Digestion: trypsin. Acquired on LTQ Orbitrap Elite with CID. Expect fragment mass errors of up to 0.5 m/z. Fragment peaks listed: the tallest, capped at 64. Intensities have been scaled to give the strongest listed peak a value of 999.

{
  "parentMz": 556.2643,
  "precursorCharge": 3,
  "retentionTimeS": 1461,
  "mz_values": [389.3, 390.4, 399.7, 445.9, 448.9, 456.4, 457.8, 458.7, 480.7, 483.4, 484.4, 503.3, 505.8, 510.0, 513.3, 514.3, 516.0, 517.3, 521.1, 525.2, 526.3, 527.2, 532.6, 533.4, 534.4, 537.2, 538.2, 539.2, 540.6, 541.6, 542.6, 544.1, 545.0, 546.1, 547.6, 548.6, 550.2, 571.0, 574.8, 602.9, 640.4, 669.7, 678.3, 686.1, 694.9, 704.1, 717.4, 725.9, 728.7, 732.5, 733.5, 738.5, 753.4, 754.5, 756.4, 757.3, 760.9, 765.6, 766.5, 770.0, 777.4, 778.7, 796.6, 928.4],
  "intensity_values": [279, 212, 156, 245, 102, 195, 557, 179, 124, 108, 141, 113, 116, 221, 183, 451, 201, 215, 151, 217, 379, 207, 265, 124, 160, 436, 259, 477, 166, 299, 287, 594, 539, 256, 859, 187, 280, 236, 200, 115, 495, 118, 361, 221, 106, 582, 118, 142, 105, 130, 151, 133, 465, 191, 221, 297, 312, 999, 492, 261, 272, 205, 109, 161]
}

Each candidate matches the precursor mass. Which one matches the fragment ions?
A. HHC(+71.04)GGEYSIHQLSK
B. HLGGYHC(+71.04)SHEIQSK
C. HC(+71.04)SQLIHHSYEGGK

Choose C, HC(+71.04)SQLIHHSYEGGK.

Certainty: 90%
Interpreted peaks: 777.4 y7+; 389.3 y7++; 457.8 y8++; 571.0 y10++; 678.3 y12++; 765.6 y13++; 753.4 b6+; 445.9 b7++; 704.1 b11++; 732.5 b12++; 760.9 b13++; 514.3 y9++ or b8++; 640.4 y6+ or b5+; 754.5 b6+ isotope